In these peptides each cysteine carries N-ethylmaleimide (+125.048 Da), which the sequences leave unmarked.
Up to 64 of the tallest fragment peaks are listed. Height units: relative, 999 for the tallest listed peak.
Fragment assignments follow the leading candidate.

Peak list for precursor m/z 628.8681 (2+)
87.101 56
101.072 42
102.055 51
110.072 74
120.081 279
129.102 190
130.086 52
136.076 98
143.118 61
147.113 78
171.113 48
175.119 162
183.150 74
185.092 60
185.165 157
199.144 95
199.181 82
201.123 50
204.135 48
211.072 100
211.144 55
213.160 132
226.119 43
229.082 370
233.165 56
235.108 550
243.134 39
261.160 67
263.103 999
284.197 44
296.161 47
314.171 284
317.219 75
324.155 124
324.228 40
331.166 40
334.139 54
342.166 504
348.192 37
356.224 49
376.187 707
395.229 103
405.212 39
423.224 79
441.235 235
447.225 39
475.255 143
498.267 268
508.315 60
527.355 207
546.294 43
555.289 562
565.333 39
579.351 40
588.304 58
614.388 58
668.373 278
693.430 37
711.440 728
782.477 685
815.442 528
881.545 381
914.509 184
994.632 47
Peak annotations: 147.11 = y1; 204.14 = y2; 317.22 = y3; 527.36 = y5; 614.39 = y6; 711.44 = y7; 356.22 = y7(2+); 782.48 = y8; 881.55 = y9; 994.63 = y10; 263.10 = b2; 376.19 = b3; 475.26 = b4; 546.29 = b5; 129.10 = y1-H2O; 130.09 = y1-NH3; 693.43 = y7-H2O; 235.11 = a2; 348.19 = a3; 143.12 = VA-CO internal; 171.11 = VA internal; 183.15 = PI-CO internal; 185.09 = PS internal; 185.17 = LV-CO internal; 211.14 = PI internal; 213.16 = LV internal; 233.17 = FL-CO internal; 261.16 = FL internal; 284.20 = LVA internal; 324.23 = PIL internal; 395.23 = PSPI internal; 508.32 = PSPIL internal; 565.33 = PSPILG internal; 120.08 = F immonium
Peptide candidates:
#1 DFLVAPSPILGK [0.99]
Formula: C60H97N13O16
Theoretical neutral mass: 1255.7176 Da
Share of listed intensity explained: 58%
Backbone bonds with an ion: 9 of 11
Protein's organism: Drosophila melanogaster
Order taken from the database: D1-F2, P8-I9

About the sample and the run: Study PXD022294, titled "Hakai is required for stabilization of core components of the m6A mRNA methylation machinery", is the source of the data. The sample was obtained from Drosophila melanogaster. Conditions of this sample: strain: S2R+; material: cells; genotype: control knockdown (lacZ dsRNA). The proteins underwent trypsin digestion. Instrument = Q Exactive Plus; fragmentation = HCD.